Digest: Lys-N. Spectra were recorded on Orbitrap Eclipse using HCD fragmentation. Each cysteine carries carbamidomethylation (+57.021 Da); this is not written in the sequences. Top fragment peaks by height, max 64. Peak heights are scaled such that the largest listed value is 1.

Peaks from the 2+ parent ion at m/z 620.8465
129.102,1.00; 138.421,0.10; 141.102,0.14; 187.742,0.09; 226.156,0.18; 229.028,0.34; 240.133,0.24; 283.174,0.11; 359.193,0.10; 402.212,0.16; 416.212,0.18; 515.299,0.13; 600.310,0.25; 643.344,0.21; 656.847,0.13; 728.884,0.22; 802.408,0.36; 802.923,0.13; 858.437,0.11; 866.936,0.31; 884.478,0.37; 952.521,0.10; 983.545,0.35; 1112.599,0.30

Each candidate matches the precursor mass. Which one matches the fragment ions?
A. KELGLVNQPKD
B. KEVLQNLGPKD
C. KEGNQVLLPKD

Answer: B
Count the b and y ions that match: 3 for A, 6 for B and 3 for C.

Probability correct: 99%
Peak identities:
240.133	b2-18
283.174	int. GPK
359.193	y3
416.212	y4
643.344	y6
884.478	y8
983.545	y9
1112.599	y10